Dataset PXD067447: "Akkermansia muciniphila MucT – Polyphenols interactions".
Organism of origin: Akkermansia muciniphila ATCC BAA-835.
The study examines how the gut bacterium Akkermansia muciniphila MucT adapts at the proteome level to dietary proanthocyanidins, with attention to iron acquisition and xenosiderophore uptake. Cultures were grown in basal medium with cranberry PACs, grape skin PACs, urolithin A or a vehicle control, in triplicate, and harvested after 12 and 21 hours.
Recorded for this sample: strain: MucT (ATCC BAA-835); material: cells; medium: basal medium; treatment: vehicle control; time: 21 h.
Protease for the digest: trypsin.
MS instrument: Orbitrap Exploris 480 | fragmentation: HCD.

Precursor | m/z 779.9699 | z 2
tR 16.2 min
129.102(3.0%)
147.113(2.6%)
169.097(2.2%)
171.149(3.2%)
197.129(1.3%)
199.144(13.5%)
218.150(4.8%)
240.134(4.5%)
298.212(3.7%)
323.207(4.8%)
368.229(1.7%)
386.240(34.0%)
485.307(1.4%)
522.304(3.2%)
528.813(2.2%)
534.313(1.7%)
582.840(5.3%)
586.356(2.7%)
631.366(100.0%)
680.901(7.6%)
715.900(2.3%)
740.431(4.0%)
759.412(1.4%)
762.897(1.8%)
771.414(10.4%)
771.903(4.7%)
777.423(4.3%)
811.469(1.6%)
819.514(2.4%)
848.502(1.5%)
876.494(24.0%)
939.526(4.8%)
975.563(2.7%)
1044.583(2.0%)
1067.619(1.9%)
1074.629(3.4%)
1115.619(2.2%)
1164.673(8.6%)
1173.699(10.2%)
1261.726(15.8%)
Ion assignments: [(147.11, "y1+"), (218.15, "y2+"), (386.24, "y4+"), (485.31, "y5+"), (740.43, "y8+"), (811.47, "y9+"), (939.53, "y11+"), (1067.62, "y12+"), (534.31, "y12++"), (1164.67, "y13+"), (582.84, "y13++"), (1261.73, "y14+"), (631.37, "y14++"), (680.90, "y15++"), (199.14, "b2+"), (298.21, "b3+"), (819.51, "b9+"), (1074.63, "b12+"), (1173.70, "b13+"), (129.10, "y1-H2O+"), (368.23, "y4-H2O+"), (528.81, "b12-H2O++"), (171.15, "a2+"), (169.10, "internal-AP"), (197.13, "internal-VP"), (240.13, "internal-AAP"), (323.21, "internal-PPK"), (522.30, "internal-PPKGAA")]
Matches:
  VVVPPKGAAPSAVPAAK - 99%
Molecular formula: C72H123N19O19
Precursor mass error: +0.6 ppm
Share of listed intensity explained: 81%
Bond coverage: 11 of 16
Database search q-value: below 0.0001
Protein match: Uncharacterized protein (Amuc_1656, B2UM31)
Position in protein: 197-213
Protein's organism: Akkermansia muciniphila
Observed mass: 1557.925 Da
Order not fixed by the main ion series: G7-A8, P10-A12, P14-A15